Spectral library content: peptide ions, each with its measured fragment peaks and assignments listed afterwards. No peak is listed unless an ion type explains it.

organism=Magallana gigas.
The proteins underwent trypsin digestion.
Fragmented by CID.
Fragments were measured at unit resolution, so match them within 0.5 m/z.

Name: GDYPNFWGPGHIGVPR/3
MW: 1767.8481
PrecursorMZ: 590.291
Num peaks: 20
336.07 5 b3
417.01 23 y8^2
428.31 4 y4
445.52 56 y9^2
478.88 60 y13^3
533.26 74 y14^3
538.58 39 y10^2
612.16 10 y11^2
669.18 17 y12^2
671.50 3 b12^2
676.28 4 b6-H2O
694.34 5 b6
695.33 1 b6 isotope
717.48 100 y13^2 or y7-H2O
798.96 9 y14^2
862.27 5 b7-H2O
880.40 6 b7
881.39 2 b7 isotope
919.32 3 b8-H2O
920.46 2 b8-H2O isotope
Estimated confidence: 99%

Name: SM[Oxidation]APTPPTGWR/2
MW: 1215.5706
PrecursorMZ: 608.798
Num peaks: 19
175.16 3 y1
235.09 14 b2
306.16 30 b3
456.45 7 y8^2
486.34 6 b5-H2O
491.98 24 y9^2
504.24 22 b5
599.30 15 y5-NH3
600.08 62 parent-H2O^2
713.45 63 y6
714.46 19 y6 isotope
814.50 5 y7
856.46 8 b9
911.48 100 y8
912.55 36 y8 isotope
982.51 33 y9
983.69 13 y9 isotope
1042.52 12 b10
1043.59 5 b10 isotope
Estimated confidence: 90%

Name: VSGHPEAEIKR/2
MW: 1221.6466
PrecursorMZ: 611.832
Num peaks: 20
353.25 14 a4
381.24 21 b4
382.34 3 b4 isotope
416.39 4 y3
421.96 3 y7^2
490.56 11 y8^2
519.03 9 y9^2
545.33 3 y4
562.57 13 y10^2
603.12 31 parent-H2O^2
678.37 2 b7
745.57 2 y6
807.34 5 b8
808.48 1 b8 isotope
842.57 100 y7
843.55 29 y7 isotope
920.44 4 b9
921.57 1 b9 isotope
1048.56 6 b10
1049.60 2 b10 isotope
Estimated confidence: 99%

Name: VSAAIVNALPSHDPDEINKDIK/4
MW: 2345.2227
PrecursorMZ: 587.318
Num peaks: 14
187.11 3 b2
260.20 9 y2
329.25 2 b4
442.32 3 b5
636.05 22 y17^3
662.45 19 y11^2
673.77 28 y18^3
696.41 10 b20^3
697.10 31 y19^3 or y12-H2O^2
721.10 100 y20^3
726.39 4 b8
750.12 39 y21^3
754.70 33 y13^2
953.04 2 y17^2
Estimated confidence: 90%

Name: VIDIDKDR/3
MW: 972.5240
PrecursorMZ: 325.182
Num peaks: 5
185.22 12 a2
213.20 7 b2
314.71 3 y5-H2O^2
381.33 100 y6^2
437.89 61 y7^2
Estimated confidence: 99%

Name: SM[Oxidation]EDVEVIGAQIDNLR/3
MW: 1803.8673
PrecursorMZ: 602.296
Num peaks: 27
288.35 15 y2
402.33 17 y3
415.36 8 y7^2
443.87 17 y8^2
460.21 16 b8^2
488.80 49 b9^2
500.36 29 y9^2 or y4-NH3
517.39 99 y4
524.20 44 b10^2
549.76 9 y10^2
579.48 16 b11-H2O^2
588.30 13 b11^2
630.48 61 y5
644.96 100 b12^2
689.34 10 b6-H2O
707.34 27 b6
708.49 10 b6 isotope
758.48 41 y6
759.34 12 y6 isotope
806.28 65 b7
815.88 24 b15^2
829.68 17 y7
886.49 43 y8
919.48 49 b8
976.32 18 b9
1047.47 8 b10
1175.41 19 b11
Estimated confidence: 99%